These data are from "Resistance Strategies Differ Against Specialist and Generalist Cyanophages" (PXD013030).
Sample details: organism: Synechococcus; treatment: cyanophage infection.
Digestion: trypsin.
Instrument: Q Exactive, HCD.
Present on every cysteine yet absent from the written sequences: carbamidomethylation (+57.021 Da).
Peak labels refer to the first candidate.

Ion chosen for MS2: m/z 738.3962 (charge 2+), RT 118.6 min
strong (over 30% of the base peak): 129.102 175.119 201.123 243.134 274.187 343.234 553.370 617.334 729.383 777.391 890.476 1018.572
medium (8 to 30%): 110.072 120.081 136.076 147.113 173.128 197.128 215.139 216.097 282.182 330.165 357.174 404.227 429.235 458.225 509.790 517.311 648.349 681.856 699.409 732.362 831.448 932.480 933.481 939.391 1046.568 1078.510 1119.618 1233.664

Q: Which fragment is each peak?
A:
890.476: y8
343.234: int TKL
777.391: y7
617.334: y11++
175.119: y1
1018.572: y9
243.134: b2
648.349: y6
215.139: a2
681.856: y12++
404.227: y4
1233.664: y11
1119.618: y10
216.097: int NT
458.225: b4
357.174: b3
509.790: y9++
517.311: y5
699.409: b6

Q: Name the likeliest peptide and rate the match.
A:
1) LENTKLEMLGTAR | 0.99